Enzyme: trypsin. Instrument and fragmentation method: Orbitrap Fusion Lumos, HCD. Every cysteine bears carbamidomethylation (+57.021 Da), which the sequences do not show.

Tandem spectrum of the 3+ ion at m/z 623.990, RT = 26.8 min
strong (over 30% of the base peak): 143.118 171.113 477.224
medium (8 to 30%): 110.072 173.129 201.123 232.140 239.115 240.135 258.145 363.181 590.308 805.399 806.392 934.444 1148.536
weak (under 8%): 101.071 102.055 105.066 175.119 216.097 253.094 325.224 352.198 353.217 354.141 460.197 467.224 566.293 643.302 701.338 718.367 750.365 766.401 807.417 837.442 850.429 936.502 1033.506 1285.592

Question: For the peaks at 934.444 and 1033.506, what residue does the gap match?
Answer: gap=99.062; residue=valine (V); residue mass=99.068

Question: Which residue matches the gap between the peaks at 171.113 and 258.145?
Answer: They sit 87.032 apart, and that matches serine (S) (residue mass 87.032).

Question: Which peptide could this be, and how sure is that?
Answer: GLSILTHDVQ(+0.98)SQLNMGR
Confidence: 99%
Runners-up: none in contention

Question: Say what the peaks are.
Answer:
- y1, 175.12
- y2, 232.14
- y3, 363.18
- y4, 477.22
- y4++, 239.12
- y5, 590.31
- y6, 718.37
- y7, 805.40
- y8, 934.44
- y9, 1033.51
- y10, 1148.54
- y11, 1285.59
- y11++, 643.30
- y13++, 750.37
- y15++, 850.43
- b2, 171.11
- b3, 258.15
- b8, 837.44
- y4-NH3, 460.20
- y6-NH3, 701.34
- b3-H2O, 240.14
- b4-H2O, 353.22
- a2, 143.12
- int(LS-CO), 173.13
- int(LS), 201.12
- int(SQ), 216.10
- int(HD), 253.09
- int(LTH), 352.20
- int(THD), 354.14
- int(LTHD), 467.22
- immonium Q, 101.07
- immonium H, 110.07

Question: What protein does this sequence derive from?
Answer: Talin rod domain-containing protein 1 (TLNRD1, Q9H1K6), residues 88 to 104.